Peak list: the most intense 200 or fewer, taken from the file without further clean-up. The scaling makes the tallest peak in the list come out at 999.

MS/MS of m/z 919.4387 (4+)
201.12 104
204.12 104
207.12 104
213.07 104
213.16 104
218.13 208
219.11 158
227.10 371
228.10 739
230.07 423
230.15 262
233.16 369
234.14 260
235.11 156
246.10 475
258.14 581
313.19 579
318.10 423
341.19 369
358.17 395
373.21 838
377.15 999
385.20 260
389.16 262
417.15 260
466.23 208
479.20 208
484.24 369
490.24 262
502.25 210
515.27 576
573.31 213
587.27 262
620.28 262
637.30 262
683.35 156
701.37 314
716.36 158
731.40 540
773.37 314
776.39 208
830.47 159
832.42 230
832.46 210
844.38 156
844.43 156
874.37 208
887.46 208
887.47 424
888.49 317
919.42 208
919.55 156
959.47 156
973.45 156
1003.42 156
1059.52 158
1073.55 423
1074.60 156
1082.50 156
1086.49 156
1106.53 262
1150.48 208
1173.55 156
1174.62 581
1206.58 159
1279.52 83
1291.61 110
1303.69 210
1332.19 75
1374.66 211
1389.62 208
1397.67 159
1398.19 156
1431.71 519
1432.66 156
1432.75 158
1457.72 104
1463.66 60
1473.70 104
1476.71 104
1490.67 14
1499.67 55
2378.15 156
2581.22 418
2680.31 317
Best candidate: SGTIFDNFLVSDDVKEAEEFGAETWGVTKEPEK
Certainty: highly likely
Formula: C164H244N38O58 | Theoretical neutral mass: 3673.7312 Da | Share of listed intensity explained: 37% | Bond coverage: 11 of 32 | Stretches of unproven order: S1-T3, I4-L9, S11-F20, G21-E23, T28-K29, P31-K33
Peak annotations: b3-H2O+ (228.10), b3+ (246.10), y2-H2O+ (258.14), b4-H2O+ (341.19), y3+ (373.21), int. FDN (377.15), y4-H2O+ (484.24), y4+ (502.25), y13++ (716.36), y6+ (731.40), y7+ (830.47), y8+ (887.47), y9+ (1073.55), y10+ (1174.62), y13+ (1431.71), b27-H2O++ (1463.66), y23+ (2581.22), y24+ (2680.31)

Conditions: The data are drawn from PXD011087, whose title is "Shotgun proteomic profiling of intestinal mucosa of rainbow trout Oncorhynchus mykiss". Sample origin: Oncorhynchus mykiss. Recorded for this sample: material: posterior intestinal mucosa; treatment: Yersinia ruckeri biotype 1 (CSF007-82) bath exposure; time: 3 days post exposure; extract: FASP tryptic digest. Digestion enzyme: trypsin. Run on TripleTOF 5600.